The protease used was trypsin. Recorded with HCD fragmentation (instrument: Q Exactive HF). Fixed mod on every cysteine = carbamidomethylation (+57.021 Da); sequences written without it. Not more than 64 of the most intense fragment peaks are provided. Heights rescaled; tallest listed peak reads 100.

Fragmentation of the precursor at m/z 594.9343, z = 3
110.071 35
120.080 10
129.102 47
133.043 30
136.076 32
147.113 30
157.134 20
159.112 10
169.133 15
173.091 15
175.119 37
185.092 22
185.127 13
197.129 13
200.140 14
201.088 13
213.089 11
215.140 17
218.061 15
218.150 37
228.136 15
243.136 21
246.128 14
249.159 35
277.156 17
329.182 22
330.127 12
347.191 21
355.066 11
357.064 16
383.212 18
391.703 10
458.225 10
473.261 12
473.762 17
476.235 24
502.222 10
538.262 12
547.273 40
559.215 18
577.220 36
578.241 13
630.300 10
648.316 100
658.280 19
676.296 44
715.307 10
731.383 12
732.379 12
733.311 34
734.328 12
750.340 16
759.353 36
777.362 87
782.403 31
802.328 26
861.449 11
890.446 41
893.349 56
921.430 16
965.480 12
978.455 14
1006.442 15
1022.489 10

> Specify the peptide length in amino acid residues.
Its length is 16 residues.

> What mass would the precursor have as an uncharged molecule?
The value is 1781.781 Da, the product of (m/z − 1.00728) and 3.

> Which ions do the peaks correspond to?
- y1, 147.113
- y2, 218.150
- y3, 347.191
- y4, 476.235
- y5, 547.273
- y6, 648.316
- y7, 777.362
- y8, 890.446
- b6, 676.296
- b7, 733.311
- b8, 893.349
- b9, 1006.442
- y1-H2O, 129.102
- y2-H2O, 200.140
- y3-H2O, 329.182
- y4-H2O, 458.225
- y7-H2O, 759.353
- b5-H2O, 559.215
- b6-H2O, 658.280
- b7-H2O, 715.307
- TA internal, 173.091
- AE internal, 201.088
- GC internal, 218.061
- AEE internal, 330.127
- imm(C(cam)), 133.043

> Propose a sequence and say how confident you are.
KMDDSVGCLETAEEAK - 0.99

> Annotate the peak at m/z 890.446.
The peak at m/z 890.446 is y8: the last 8 residues (LETAEEAK), charge 1+.

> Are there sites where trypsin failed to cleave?
The number of missed sites is 1: after K1.